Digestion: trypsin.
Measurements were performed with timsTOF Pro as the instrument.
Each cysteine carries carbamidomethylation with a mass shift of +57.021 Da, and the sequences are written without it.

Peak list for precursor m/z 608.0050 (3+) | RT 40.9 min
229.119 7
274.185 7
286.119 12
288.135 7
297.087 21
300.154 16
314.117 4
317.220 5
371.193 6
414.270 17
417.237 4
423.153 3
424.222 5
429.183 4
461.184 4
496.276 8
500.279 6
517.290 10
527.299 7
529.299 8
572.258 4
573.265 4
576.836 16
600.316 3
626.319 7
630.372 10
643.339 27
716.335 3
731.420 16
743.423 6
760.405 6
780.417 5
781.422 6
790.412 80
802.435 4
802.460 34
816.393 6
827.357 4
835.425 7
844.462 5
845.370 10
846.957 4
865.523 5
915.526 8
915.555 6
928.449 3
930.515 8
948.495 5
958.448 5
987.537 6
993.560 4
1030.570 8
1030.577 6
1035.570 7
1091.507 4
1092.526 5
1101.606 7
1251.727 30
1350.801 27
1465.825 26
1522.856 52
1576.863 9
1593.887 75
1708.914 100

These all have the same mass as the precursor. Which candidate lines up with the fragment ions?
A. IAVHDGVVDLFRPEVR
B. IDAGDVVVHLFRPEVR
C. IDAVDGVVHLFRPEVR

Answer B: IDAGDVVVHLFRPEVR. Matched b and y fragment ions: 3 for A, 12 for B and 10 for C.

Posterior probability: 0.99
Annotated peaks: 229.119 -> b2 | 274.185 -> y2 | 300.154 -> b3 | 371.193 -> int(GDVV) | 500.279 -> y4 | 527.299 -> y8++ | 576.836 -> y9++ | 1035.570 -> y8-H2O | 1251.727 -> y10 | 1350.801 -> y11 | 1465.825 -> y12 | 1522.856 -> y13 | 1576.863 -> y14-NH3 | 1593.887 -> y14 | 1708.914 -> y15